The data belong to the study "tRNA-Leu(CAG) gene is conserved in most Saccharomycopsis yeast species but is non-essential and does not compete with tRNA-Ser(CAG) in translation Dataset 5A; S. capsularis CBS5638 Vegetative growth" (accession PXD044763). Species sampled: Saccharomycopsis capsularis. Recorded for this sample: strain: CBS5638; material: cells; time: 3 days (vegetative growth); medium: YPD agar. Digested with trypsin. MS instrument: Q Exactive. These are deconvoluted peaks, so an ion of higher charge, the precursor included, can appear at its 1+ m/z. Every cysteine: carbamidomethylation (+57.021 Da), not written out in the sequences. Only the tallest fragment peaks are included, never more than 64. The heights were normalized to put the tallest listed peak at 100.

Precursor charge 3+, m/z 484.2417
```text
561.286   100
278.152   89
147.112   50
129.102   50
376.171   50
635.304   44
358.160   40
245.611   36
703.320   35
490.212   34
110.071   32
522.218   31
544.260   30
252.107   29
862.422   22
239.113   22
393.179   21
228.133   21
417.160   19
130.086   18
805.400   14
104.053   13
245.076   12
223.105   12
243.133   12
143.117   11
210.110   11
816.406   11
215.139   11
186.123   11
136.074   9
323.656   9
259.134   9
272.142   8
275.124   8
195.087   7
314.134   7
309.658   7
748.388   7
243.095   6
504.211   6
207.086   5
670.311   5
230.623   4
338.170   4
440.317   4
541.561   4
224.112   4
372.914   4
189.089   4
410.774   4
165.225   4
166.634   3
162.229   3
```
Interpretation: none found
Neutral mass: 1449.703 Da